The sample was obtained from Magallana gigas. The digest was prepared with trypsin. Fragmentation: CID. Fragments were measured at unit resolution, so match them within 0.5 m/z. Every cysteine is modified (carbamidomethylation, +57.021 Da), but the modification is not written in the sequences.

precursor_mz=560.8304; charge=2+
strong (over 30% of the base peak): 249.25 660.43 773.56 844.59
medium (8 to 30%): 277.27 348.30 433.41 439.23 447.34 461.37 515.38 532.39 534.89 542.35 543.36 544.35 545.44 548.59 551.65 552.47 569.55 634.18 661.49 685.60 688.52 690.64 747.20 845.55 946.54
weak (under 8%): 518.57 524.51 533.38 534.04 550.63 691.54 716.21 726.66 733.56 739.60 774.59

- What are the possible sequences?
  YLALVCILR (prob. 99%)

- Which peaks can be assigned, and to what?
  660.43 y_5; 773.56 y_6 +L; 844.59 y_7 +A; 277.27 b_2 +YL; 348.30 b_3 +A; 461.37 b_4 +L; 946.54 b_8; 544.35 y_4-NH3; 542.35 b_5-H2O; 249.25 a_2; 532.39 a_5; 543.36 y_4-H2O or b_5-NH3; 545.44 y_4-NH3 isotope; 661.49 y_5 isotope; 774.59 y_6 isotope; 845.55 y_7 isotope

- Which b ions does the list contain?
  b2, b3, b4 and b8.

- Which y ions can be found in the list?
  y5, y6 and y7.

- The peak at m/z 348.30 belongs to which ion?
  The identity of the m/z 348.30 peak is b_3: the first 3 residues (YLA), charge 1+.

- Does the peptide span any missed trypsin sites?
  It has none.